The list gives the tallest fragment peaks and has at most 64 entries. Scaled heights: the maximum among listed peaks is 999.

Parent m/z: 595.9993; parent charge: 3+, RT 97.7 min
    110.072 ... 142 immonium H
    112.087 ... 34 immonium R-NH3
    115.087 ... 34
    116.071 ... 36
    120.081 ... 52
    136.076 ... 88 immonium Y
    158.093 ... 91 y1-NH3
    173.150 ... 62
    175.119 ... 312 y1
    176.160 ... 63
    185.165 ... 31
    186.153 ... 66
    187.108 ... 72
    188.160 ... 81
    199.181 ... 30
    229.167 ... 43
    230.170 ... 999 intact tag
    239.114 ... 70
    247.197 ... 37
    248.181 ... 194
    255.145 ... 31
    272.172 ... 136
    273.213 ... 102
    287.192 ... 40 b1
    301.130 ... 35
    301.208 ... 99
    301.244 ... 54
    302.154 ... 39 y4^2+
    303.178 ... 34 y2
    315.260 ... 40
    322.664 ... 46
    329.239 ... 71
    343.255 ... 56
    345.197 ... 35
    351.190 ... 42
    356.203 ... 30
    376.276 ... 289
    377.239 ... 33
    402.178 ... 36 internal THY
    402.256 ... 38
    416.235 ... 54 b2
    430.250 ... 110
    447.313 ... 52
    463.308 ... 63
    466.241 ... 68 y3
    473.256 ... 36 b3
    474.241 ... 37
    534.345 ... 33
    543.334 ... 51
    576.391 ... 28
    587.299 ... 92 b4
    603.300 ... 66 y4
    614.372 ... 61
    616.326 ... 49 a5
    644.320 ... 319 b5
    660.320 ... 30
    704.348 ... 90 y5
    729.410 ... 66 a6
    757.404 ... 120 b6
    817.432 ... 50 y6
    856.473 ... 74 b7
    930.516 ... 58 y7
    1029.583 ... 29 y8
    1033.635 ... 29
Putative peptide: [+229.1629]-GEGNGIVLITHYQR
Confidence in the match: 0.99
Also possible: -
Molecular formula: C76[13C]4H129N22[15N]O23
Calculated monoisotopic mass: 1784.9736 Da
Mass error: +1.4 ppm
Share of listed intensity explained: 54%
Bond coverage: 13 of 13
Measured neutral mass: 1784.976 Da
Order taken from the database: none

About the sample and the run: Sample from Emiliania huxleyi. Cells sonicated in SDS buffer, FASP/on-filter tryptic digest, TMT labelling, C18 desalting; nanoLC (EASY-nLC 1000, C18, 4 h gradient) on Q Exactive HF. The proteins were cleaved with trypsin. MS instrument: Q Exactive HF | fragmentation: HCD.